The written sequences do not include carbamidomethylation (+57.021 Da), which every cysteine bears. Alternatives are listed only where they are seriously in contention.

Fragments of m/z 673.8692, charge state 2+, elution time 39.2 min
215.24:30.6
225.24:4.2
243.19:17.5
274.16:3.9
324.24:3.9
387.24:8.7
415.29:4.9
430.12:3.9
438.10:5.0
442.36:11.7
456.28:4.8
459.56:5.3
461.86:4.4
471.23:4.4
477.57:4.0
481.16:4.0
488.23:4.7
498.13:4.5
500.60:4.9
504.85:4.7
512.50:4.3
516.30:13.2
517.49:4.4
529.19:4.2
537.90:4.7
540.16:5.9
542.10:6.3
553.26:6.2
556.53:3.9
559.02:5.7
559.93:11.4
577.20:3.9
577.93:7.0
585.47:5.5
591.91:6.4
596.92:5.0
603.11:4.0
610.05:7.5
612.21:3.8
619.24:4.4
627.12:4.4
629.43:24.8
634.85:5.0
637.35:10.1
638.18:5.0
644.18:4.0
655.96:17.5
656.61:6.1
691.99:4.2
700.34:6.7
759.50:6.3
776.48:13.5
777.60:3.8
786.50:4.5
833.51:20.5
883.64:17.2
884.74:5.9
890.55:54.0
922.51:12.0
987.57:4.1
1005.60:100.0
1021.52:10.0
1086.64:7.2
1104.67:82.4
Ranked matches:
1. EIVDGGFLELVR: high
Mods: none; Monoisotopic mass: 1345.7242 Da; Bond coverage: 9 of 11; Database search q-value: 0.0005; Measured neutral mass: 1345.724 Da; Order not shown by the fragments: E1-I2, V11-R12
Peak labels:
m/z 215.24: a2
m/z 225.24: b2-H2O
m/z 243.19: b2
m/z 274.16: y2
m/z 324.24: b3-H2O
m/z 387.24: y3
m/z 516.30: y4
m/z 517.49: y4 M+1
m/z 553.26: b6-H2O
m/z 629.43: y5
m/z 700.34: b7-H2O
m/z 759.50: y6-NH3
m/z 776.48: y6
m/z 777.60: y6 M+1
m/z 833.51: y7
m/z 890.55: y8
m/z 987.57: y9-H2O
m/z 1005.60: y9
m/z 1086.64: y10-H2O
m/z 1104.67: y10

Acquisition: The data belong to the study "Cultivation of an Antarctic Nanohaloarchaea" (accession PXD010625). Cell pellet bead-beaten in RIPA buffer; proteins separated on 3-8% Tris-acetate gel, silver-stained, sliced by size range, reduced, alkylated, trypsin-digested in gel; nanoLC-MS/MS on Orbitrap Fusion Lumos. Sample conditions: run type: fraction series; organism: Candidatus Nanohaloarchaeum antarcticus with Halorubrum lacusprofundi (enrichment co-culture); material: cells (whole cell protein extract); extract: SDS-PAGE gel slice, in-gel trypsin digest; fraction: gel slice 175-315 kDa. Digestion of the proteins employed trypsin. Acquired on Orbitrap Fusion Lumos. The fragment scans are low resolution (about ±0.5 m/z).